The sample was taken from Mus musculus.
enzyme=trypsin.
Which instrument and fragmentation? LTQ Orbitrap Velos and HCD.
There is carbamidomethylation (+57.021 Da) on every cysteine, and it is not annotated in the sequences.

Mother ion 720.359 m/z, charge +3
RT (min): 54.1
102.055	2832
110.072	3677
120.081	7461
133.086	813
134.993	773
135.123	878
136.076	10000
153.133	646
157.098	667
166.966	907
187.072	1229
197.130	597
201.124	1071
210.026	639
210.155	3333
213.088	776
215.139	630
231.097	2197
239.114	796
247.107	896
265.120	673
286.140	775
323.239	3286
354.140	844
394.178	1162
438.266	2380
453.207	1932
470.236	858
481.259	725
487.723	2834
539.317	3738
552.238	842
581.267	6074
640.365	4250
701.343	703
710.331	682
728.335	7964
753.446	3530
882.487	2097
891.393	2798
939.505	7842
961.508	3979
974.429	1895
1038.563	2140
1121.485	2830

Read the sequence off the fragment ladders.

The precursor sits at m/z 720.359 with charge 3+, so the neutral mass is 2158.055 Da.

y series (read from the C-terminus; start 19.018, water plus a proton):
y1 153.133: +134.115 = K(+6.02)
y2 210.155: +57.022 = G
y3 323.239: +113.084 = L/I
y4 438.266: +115.027 = D
y5 539.317: +101.051 = T
y6 640.365: +101.048 = T
y7 753.446: +113.081 = L/I
y8 882.487: +129.041 = E
y9 939.505: +57.018 = G
y10 1038.563: +99.058 = V
From the end of the y ladder to the whole peptide (MH+): 1120.50 = an open gap

b series, read from the N-terminus, starting from a proton (1.007):
b2 239.114: +238.107 = maybe H + T; order not shown
b3 354.140: +115.026 = D
b4 453.207: +99.067 = V
b5 581.267: +128.060 = Q
b6 728.335: +147.068 = F
b7 891.393: +163.058 = Y
b9 1121.485: +230.092 = maybe E + T, or M + V; order not shown

The steps fix (238.107 Da)DVQFY(230.092 Da)VGELTTDLGK[Label:13C(6)], where a mass stands for residues that they leave open. Mass does not tell L from I, so L stands for either.

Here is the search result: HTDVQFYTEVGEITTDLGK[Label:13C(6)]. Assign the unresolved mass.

238.107 Da is HT, whose residues add up to 238.107.
230.092 Da is TE, whose residues add up to 230.090.
Calculated mass 2158.053 Da; observed 2158.055 Da.

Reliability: 0.99
Interpreted peaks: [(102.055, "Imm-E"), (110.072, "Imm-H"), (120.081, "Imm-F"), (135.123, "y1-H2O"), (136.076, "Imm-Y"), (153.133, "y1"), (157.098, "internal-VG"), (187.072, "internal-GE"), (197.130, "internal-IT-H2O"), (210.155, "y2"), (213.088, "internal-TE-H2O"), (215.139, "internal-IT"), (231.097, "internal-TE"), (239.114, "b2"), (247.107, "internal-YT-H2O"), (265.120, "internal-YT"), (286.140, "internal-EVG"), (323.239, "y3"), (354.140, "b3"), (438.266, "y4"), (453.207, "b4"), (487.723, "b8-H2O^2+"), (539.317, "y5"), (552.238, "b9-H2O^2+"), (581.267, "b5"), (640.365, "y6"), (710.331, "b6-H2O"), (728.335, "b6"), (753.446, "y7"), (882.487, "y8"), (891.393, "b7"), (939.505, "y9"), (974.429, "b8-H2O"), (1038.563, "y10"), (1121.485, "b9")]